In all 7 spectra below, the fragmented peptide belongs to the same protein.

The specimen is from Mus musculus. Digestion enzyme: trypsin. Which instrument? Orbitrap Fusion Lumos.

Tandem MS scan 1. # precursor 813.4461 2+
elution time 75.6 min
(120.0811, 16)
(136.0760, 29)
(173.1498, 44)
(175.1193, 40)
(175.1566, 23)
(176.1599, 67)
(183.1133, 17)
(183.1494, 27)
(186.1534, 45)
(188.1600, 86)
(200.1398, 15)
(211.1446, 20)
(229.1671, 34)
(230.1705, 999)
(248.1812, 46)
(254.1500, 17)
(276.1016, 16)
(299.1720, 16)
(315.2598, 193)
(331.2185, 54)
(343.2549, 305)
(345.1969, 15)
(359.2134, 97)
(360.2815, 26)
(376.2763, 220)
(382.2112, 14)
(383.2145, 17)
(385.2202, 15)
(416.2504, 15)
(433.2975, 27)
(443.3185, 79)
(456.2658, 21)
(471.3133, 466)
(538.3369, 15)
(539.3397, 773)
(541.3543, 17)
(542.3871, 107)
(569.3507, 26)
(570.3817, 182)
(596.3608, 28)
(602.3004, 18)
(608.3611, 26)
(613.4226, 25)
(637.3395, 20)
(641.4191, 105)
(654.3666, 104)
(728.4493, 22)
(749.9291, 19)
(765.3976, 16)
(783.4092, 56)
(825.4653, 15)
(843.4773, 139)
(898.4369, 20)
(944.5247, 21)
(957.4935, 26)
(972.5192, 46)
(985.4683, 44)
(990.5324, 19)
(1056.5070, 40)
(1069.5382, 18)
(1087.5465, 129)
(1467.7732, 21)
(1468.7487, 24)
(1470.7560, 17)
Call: (+229.16)-LQVASDEN(+0.98)YK(+229.16)
Conf.: secure, 99%
Fragment assignments:
mz,ion
376.2763,y1
539.3397,y2
654.3666,y3
783.4092,y4
898.4369,y5
985.4683,y6
1056.5070,y7
343.2549,b1
471.3133,b2
570.3817,b3
641.4191,b4
728.4493,b5
843.4773,b6
972.5192,b7
1087.5465,b8
637.3395,y3-NH3
765.3976,y4-H2O
825.4653,b6-H2O
1069.5382,b8-H2O
315.2598,a1
443.3185,a2
542.3871,a3
613.4226,a4
944.5247,a7
299.1720,int. QVA
136.0760,imm(Y)
230.1705,intact tag

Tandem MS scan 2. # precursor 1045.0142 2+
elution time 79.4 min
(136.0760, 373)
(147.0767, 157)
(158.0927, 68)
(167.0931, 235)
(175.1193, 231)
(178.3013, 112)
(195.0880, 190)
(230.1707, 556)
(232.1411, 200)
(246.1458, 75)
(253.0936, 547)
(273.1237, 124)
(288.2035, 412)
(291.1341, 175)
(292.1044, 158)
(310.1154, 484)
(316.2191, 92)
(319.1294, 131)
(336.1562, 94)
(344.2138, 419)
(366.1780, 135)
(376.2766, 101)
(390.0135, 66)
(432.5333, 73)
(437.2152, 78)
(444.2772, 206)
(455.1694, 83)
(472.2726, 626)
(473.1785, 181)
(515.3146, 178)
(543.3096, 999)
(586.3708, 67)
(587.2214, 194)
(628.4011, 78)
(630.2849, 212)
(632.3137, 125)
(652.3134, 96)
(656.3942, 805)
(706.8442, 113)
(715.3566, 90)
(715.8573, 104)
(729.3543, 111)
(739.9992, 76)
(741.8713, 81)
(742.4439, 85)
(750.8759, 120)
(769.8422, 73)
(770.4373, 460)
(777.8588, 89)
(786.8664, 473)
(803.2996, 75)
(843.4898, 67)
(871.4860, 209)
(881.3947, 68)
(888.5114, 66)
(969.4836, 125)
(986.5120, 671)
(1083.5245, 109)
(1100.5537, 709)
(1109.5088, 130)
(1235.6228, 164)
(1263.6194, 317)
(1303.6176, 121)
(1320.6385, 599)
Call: (+229.16)-NQALNTDNYGHDLASVQ
Conf.: secure, 99%
Fragment assignments:
mz,ion
147.0767,y1
246.1458,y2
344.2138,b1
472.2726,b2
543.3096,b3
656.3942,b4
770.4373,b5
871.4860,b6
986.5120,b7
1100.5537,b8
1263.6194,b9
1320.6385,b10
729.3543,b11++
786.8664,b12++
969.4836,b7-NH3
1083.5245,b8-NH3
1303.6176,b10-NH3
777.8588,b12-H2O++
316.2191,a1
444.2772,a2
515.3146,a3
628.4011,a4
742.4439,a5
843.4898,a6
1235.6228,a9
167.0931,int. GH-CO
195.0880,int. GH
253.0936,int. HD
310.1154,int. GHD
366.1780,int. HDL
437.2152,int. HDLA
473.1785,int. YGHD
136.0760,imm(Y)
230.1707,intact tag

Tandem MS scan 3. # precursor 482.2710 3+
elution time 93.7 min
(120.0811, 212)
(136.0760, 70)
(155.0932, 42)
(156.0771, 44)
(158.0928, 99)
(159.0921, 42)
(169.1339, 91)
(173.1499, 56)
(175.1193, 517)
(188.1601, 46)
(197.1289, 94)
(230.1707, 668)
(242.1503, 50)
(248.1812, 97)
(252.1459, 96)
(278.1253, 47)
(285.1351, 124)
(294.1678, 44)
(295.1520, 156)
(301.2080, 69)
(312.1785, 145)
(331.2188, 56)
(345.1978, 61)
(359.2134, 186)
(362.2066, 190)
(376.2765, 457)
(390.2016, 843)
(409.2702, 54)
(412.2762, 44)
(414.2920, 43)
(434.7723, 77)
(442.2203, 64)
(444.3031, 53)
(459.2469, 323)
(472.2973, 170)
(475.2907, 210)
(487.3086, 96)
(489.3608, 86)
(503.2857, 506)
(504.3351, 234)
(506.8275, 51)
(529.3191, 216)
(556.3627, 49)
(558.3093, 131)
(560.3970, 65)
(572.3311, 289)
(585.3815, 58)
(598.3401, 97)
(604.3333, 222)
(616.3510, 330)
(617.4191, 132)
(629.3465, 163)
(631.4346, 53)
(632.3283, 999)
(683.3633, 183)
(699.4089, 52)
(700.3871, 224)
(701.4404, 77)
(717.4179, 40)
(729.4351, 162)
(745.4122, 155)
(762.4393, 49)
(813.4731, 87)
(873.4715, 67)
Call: (+229.16)-C(+57.02)LELQLFHR
Conf.: secure, 99%
Fragment assignments:
mz,ion
175.1193,y1
312.1785,y2
459.2469,y3
572.3311,y4
700.3871,y5
813.4731,y6
390.2016,b1
503.2857,b2
632.3283,b3
745.4122,b4
873.4715,b5
158.0928,y1-NH3
294.1678,y2-H2O
295.1520,y2-NH3
442.2203,y3-NH3
683.3633,y5-NH3
362.2066,a1
475.2907,a2
604.3333,a3
717.4179,a4
242.1503,int. LQ
285.1351,int. FH
120.0811,imm(F)
230.1707,intact tag

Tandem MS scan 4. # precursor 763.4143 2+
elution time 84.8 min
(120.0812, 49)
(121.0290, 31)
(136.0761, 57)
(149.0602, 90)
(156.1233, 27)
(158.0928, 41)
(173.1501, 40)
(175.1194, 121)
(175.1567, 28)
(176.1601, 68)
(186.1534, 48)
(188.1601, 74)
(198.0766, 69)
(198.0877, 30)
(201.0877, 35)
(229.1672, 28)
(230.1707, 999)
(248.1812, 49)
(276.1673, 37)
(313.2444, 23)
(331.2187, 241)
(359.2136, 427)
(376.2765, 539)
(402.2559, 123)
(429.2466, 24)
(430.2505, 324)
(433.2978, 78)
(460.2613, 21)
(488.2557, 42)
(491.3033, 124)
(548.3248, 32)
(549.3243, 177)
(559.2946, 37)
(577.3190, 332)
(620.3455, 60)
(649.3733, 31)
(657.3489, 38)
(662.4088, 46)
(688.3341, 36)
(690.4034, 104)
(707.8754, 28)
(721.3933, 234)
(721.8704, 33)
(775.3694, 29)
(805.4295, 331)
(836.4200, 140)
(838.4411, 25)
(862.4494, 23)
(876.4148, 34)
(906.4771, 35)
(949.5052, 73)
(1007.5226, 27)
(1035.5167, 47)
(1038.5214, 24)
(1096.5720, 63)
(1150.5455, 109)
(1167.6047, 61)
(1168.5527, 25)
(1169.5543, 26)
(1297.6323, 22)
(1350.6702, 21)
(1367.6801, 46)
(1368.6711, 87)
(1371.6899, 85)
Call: (+229.16)-EAFLN(+0.98)TEDK(+229.16)
Conf.: secure, 99%
Fragment assignments:
mz,ion
376.2765,y1
491.3033,y2
620.3455,y3
721.3933,y4
836.4200,y5
949.5052,y6
1096.5720,y7
1167.6047,y8
359.2136,b1
430.2505,b2
577.3190,b3
690.4034,b4
805.4295,b5
906.4771,b6
1035.5167,b7
1150.5455,b8
331.2187,a1
402.2559,a2
549.3243,a3
662.4088,a4
1007.5226,a7
120.0812,imm(F)
230.1707,intact tag

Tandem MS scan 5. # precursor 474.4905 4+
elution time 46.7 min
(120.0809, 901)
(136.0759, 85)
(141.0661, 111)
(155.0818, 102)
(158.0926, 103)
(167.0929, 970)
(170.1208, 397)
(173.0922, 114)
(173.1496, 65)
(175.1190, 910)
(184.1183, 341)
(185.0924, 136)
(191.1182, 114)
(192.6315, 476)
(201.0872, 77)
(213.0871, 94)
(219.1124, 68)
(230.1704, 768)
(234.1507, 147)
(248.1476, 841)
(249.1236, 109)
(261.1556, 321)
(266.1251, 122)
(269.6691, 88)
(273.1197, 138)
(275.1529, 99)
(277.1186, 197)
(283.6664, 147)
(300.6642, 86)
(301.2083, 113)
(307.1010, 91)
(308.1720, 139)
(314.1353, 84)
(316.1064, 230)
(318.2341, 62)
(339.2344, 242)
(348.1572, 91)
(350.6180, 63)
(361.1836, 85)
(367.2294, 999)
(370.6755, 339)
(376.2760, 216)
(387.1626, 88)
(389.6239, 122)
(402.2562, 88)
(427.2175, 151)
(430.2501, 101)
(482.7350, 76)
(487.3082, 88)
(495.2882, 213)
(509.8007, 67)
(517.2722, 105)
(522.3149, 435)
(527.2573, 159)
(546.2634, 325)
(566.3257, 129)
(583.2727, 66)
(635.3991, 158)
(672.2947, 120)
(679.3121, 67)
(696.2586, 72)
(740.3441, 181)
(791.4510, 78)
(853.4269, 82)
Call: (+229.16)-HQAFEAELH(+57.02)ANADR
Conf.: probable, 90%
Fragment assignments:
mz,ion
175.1190,y1
361.1836,y3
546.2634,y5
740.3441,y6
370.6755,y6++
853.4269,y7
427.2175,y7++
527.2573,y9++
367.2294,b1
184.1183,b1++
495.2882,b2
248.1476,b2++
566.3257,b3
283.6664,b3++
158.0926,y1-NH3
273.1197,y2-NH3
482.7350,y8-H2O++
275.1529,b3-NH3++
339.2344,a1
173.0922,int. EA-CO
191.1182,int. AF-CO
201.0872,int. EA
219.1124,int. AF
249.1236,int. FE-CO
266.1251,int. H(+57.02)A
277.1186,int. FE
308.1720,int. LH(+57.02)
348.1572,int. AFE
120.0809,imm(F)
230.1704,intact tag

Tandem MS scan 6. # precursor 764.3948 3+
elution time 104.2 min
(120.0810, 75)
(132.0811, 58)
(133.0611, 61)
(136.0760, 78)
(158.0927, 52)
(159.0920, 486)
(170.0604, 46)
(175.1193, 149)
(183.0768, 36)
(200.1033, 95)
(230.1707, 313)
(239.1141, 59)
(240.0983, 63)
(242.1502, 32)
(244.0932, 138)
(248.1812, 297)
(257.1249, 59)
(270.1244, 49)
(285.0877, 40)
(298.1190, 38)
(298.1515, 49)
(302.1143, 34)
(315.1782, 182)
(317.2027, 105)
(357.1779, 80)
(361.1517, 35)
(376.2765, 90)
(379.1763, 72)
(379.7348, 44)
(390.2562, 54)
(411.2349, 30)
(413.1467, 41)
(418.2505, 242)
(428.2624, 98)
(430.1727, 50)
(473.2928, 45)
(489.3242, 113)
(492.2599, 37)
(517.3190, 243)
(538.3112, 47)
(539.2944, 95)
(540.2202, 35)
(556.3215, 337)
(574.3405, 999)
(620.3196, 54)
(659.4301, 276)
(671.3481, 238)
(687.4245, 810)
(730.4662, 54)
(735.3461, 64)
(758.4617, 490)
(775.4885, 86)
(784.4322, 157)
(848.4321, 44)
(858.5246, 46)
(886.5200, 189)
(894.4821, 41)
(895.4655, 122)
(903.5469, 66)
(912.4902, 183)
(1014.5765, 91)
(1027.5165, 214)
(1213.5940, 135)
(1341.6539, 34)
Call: (+229.16)-STVGLAQQWDQLDQLGM(+15.99)R
Conf.: secure, 99%
Fragment assignments:
mz,ion
175.1193,y1
379.1763,y3
492.2599,y4
620.3196,y5
735.3461,y6
848.4321,y7
317.2027,b1
418.2505,b2
517.3190,b3
574.3405,b4
687.4245,b5
758.4617,b6
886.5200,b7
1014.5765,b8
158.0927,y1-NH3
315.1782,y3-CH4SO
428.2624,y4-CH4SO
556.3215,y5-CH4SO
671.3481,y6-CH4SO
784.4322,y7-CH4SO
912.4902,y8-CH4SO
1027.5165,y9-CH4SO
1213.5940,y10-CH4SO
1341.6539,y11-CH4SO
390.2562,a2
489.3242,a3
659.4301,a5
730.4662,a6
858.5246,a7
200.1033,int. AQ
242.1502,int. QL
244.0932,int. DQ
257.1249,int. QQ
302.1143,int. WD
357.1779,int. DQL
430.1727,int. QWD
159.0920,imm(W)
230.1707,intact tag

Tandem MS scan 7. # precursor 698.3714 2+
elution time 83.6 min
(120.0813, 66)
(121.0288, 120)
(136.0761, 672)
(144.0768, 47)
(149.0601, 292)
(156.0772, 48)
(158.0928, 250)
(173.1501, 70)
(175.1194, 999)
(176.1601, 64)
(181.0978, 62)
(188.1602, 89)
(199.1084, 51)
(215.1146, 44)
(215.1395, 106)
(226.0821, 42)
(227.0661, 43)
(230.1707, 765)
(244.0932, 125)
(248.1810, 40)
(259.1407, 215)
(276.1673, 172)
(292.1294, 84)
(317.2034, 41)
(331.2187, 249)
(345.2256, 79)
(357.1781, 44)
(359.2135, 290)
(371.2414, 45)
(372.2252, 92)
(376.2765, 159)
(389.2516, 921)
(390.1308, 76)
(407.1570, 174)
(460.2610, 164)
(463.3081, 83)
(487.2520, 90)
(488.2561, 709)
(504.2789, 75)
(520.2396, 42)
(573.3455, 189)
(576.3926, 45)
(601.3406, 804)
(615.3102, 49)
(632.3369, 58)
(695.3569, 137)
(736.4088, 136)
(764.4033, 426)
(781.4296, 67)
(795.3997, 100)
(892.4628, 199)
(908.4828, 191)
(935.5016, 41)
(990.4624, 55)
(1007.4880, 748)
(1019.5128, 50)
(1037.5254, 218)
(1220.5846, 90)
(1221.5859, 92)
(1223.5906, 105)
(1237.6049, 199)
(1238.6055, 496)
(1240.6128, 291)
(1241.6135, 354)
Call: (+229.16)-EELYQN(+0.98)LTR
Conf.: secure, 99%
Fragment assignments:
mz,ion
175.1194,y1
276.1673,y2
389.2516,y3
504.2789,y4
632.3369,y5
795.3997,y6
908.4828,y7
1037.5254,y8
359.2135,b1
488.2561,b2
601.3406,b3
764.4033,b4
892.4628,b5
1007.4880,b6
158.0928,y1-NH3
259.1407,y2-NH3
371.2414,y3-H2O
372.2252,y3-NH3
487.2520,y4-NH3
615.3102,y5-NH3
1019.5128,y8-H2O
990.4624,b6-NH3
331.2187,a1
460.2610,a2
573.3455,a3
736.4088,a4
215.1395,int. LT
244.0932,int. QN(+0.98)
292.1294,int. YQ
357.1781,int. QN(+0.98)L
407.1570,int. YQN(+0.98)
520.2396,int. LYQN(+0.98)
136.0761,imm(Y)
230.1707,intact tag

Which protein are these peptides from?
Spectrin alpha chain, non-erythrocytic 1 (Sptan1, P16546).